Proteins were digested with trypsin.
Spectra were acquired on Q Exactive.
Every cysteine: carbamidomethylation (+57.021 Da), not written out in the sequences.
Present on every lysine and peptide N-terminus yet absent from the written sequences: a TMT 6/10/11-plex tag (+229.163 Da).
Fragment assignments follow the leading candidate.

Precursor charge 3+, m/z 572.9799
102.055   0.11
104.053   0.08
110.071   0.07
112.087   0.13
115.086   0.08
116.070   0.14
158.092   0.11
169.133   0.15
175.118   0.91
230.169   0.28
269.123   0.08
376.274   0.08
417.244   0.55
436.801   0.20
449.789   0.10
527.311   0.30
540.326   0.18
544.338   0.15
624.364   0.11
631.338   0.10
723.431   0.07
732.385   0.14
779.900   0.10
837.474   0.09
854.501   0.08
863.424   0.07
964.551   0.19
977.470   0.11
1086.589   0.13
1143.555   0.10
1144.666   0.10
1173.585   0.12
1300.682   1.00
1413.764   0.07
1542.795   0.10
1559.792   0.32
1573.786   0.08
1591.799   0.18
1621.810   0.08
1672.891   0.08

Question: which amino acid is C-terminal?
Arginine (R).

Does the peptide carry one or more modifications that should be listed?
No, there is none to report.

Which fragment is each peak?
ion	m/z
y1	175.118
y3	417.244
y5	631.338
y6	732.385
y7	863.424
y8	977.470
y10	1173.585
b3	544.338
b6	854.501
b8	1086.589
b10	1300.682
b11	1413.764
b12	1542.795
y1-NH3	158.092
b3-NH3	527.311
b4-NH3	624.364
b5-NH3	723.431
b6-NH3	837.474
imm E	102.055
imm M	104.053
imm R-NH3	112.087
whole tag	230.169

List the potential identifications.
#1 TGRPVNMTVDLER [very strong]